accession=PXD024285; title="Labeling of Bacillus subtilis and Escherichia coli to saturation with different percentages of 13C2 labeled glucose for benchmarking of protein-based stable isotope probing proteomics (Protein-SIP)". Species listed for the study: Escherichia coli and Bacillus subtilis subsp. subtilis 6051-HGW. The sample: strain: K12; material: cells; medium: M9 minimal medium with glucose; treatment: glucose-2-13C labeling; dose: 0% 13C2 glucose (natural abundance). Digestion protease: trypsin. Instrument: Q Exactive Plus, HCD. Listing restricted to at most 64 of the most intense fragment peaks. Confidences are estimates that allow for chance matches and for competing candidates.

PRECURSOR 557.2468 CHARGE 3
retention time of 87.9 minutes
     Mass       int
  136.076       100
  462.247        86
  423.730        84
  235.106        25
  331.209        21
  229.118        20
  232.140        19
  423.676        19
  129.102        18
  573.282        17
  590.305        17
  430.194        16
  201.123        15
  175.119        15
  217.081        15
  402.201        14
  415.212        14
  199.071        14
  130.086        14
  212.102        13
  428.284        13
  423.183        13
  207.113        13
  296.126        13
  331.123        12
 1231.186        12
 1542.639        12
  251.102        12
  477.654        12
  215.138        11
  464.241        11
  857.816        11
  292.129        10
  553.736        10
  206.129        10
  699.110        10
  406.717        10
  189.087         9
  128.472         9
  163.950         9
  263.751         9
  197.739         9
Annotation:
136.076	immonium Y
175.119	y1
189.087	a2
199.071	b2-H2O
217.081	b2
232.140	y2
292.129	int(YQ)
331.123	b3
331.209	y3
430.194	b4
462.247	y4
573.282	y5-NH3
590.305	y5
Putative IDs: {"DTNVWEGDYQMVGR": "99%"}
Mods: none | Monoisotopic mass: 1668.7202 Da | Precursor mass error: -1.0 ppm | Backbone bonds with an ion: 8 of 13 | Source protein: LPS-assembly protein LptD (lptD, Q8XA13) | Protein positions: 132-145 | Protein's organism: Escherichia coli | Measured neutral mass: 1668.719 Da